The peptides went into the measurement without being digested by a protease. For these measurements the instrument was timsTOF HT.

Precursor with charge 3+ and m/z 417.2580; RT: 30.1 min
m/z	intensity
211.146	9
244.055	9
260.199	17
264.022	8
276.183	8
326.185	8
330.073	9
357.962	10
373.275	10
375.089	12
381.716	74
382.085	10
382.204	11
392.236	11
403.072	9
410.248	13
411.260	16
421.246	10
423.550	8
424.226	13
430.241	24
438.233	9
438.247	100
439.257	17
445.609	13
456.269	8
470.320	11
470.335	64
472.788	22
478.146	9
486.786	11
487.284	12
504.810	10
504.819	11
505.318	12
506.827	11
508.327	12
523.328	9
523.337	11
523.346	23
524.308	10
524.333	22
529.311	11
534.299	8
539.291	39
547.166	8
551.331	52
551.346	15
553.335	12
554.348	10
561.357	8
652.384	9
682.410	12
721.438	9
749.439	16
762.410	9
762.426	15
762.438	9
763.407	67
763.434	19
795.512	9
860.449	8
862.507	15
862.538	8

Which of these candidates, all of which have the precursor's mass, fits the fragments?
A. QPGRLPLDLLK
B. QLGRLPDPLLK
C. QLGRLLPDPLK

Chosen: B (QLGRLPDPLLK). Matching the b and y ions to the spectrum gives 4 for A, 8 for B and 5 for C.

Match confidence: 99%
Fragment matches: LP internal at 211.146; y2 at 260.199; y3 at 373.275; b7-H2O++ at 381.716; b7-NH3++ at 382.204; p-H2O+++ at 411.260; b8-H2O++ at 430.241; b4-NH3 at 438.247; b8++ at 439.257; y4 at 470.335; b9-H2O++ at 486.786; b9-NH3++ at 487.284; y9++ at 504.810; b5-NH3 at 551.331; y10++ at 561.357; y6 at 682.410; b7-H2O at 762.426; b7-NH3 at 763.407; y7 at 795.512; b8-NH3 at 860.449